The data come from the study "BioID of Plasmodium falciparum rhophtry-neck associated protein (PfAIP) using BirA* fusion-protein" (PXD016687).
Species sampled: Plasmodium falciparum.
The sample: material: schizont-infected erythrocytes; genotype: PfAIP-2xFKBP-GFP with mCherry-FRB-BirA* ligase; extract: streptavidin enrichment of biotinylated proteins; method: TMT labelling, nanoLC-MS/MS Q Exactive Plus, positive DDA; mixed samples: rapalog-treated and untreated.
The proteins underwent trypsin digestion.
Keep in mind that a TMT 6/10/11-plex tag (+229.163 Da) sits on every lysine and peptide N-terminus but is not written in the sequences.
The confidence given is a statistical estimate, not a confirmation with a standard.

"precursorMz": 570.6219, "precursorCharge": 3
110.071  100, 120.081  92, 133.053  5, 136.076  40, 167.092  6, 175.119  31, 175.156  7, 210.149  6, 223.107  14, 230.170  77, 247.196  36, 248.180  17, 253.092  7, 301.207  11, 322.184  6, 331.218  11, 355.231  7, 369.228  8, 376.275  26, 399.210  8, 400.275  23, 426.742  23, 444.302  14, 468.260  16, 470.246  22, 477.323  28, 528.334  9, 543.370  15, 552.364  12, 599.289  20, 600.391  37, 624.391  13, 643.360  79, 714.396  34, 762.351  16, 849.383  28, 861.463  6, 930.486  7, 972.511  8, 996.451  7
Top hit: AVQDAFSYEASHR
Match confidence: 99%
Calculated mass: 1708.8372 Da | Intensity explained: 65% | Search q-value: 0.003 | Neutral mass: 1708.844 Da
Fragment assignments: 175.119 y1 | 399.210 y3 | 470.246 y4 | 599.289 y5 | 762.351 y6 | 849.383 y7 | 996.451 y8 | 301.207 b1 | 400.275 b2 | 528.334 b3 | 643.360 b4 | 714.396 b5 | 861.463 b6 | 930.486 b7-H2O | 110.071 immonium H | 120.081 immonium F | 136.076 immonium Y | 230.170 intact tag